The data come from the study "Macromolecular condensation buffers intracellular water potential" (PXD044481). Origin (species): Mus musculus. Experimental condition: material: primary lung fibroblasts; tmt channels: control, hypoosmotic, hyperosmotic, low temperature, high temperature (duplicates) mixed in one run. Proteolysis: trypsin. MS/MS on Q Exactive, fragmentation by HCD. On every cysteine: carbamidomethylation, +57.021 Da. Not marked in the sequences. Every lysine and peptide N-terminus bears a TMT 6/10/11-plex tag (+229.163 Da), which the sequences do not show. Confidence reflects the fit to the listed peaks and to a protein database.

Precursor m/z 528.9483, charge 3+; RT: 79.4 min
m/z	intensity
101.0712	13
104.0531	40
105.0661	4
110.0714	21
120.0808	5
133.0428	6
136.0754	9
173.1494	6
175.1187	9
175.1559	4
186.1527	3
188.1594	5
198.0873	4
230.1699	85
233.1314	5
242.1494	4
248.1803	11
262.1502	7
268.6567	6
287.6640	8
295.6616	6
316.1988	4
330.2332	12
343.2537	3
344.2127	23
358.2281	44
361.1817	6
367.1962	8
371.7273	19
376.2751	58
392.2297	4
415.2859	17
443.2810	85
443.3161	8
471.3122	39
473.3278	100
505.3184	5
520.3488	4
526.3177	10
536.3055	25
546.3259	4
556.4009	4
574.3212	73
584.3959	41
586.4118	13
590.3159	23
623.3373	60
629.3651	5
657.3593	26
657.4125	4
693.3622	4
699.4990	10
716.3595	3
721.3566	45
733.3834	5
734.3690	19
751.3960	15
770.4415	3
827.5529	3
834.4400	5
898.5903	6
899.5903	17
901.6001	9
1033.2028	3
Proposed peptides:
  NVMM[+15.9949]IQSCK | more likely than not, 70%
  NVM[+15.9949]MIQSCK | less likely, 30%
From protein: CCN family member 1 (Ccn1, P18406); Protein positions: 344-352; Species: Mus musculus; Neutral mass: 1583.823 Da
Annotated peaks (top candidate):
| m/z | ion |
|---|---|
| 101.0712 | imm. Q |
| 104.0531 | imm. M |
| 133.0428 | imm. C(cam) |
| 230.1699 | tag ion |
| 242.1494 | internal IQ |
| 268.6567 | y2²⁺ |
| 344.2127 | b1 |
| 367.1962 | y4-H2O²⁺ |
| 376.2751 | y1 |
| 415.2859 | a2 |
| 443.2810 | b2 |
| 536.3055 | y2 |
| 546.3259 | a3 |
| 574.3212 | b3 |
| 623.3373 | y3 |
| 657.3593 | b4-CH4SO |
| 693.3622 | a4 |
| 721.3566 | b4 |
| 733.3834 | y4-H2O |
| 734.3690 | y4-NH3 |
| 751.3960 | y4 |
| 770.4415 | b5-CH4SO |
| 834.4400 | b5 |